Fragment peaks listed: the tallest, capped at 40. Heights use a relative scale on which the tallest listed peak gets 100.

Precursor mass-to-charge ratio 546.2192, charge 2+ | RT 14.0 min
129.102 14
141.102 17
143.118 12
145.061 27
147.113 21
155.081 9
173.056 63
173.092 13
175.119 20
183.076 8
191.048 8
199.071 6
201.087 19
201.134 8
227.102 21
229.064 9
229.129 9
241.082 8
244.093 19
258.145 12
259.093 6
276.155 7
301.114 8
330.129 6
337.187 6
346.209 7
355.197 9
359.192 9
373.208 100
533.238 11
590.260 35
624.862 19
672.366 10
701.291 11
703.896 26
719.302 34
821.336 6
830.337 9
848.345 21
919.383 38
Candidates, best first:
1. (carb)-EAEEGC(cam)PEK, 0.99
Modifications: carbamylation on the N-terminus and carbamidomethylation on C6; Molecular formula: C42H66N12O20S; Calculated monoisotopic mass: 1090.4237 Da; Error: +0.1 ppm; Bond coverage: 8 of 8; Protein: 17S U2 SnRNP complex component HTATSF1 (HTATSF1, O43719); Protein positions: 457-465; Protein's organism: Homo sapiens; Stretches of unproven order: none
Fragment ions:
129.102 14 y1-H2O
141.102 17 unassigned
143.118 12 unassigned
145.061 27 a1
147.113 21 y1
155.081 9 unassigned
173.056 63 b1
173.092 13 int. AE-CO
175.119 20 unassigned
183.076 8 int. AE-H2O
191.048 8 unassigned
199.071 6 unassigned
201.087 19 int. AE
201.134 8 unassigned
227.102 21 int. PE
229.064 9 unassigned
229.129 9 unassigned
241.082 8 int. EE-H2O
244.093 19 b2
258.145 12 y2-H2O
259.093 6 int. EE
276.155 7 y2
301.114 8 unassigned
330.129 6 int. AEE
337.187 6 unassigned
346.209 7 unassigned
355.197 9 y3-H2O
359.192 9 unassigned
373.208 100 y3
533.238 11 y4
590.260 35 y5
624.862 19 unassigned
672.366 10 unassigned
701.291 11 y6-H2O
703.896 26 unassigned
719.302 34 y6
821.336 6 unassigned
830.337 9 y7-H2O
848.345 21 y7
919.383 38 y8

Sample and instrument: Organism of origin: Homo sapiens. Protein digestion was performed with trypsin. MS/MS fragmentation: HCD.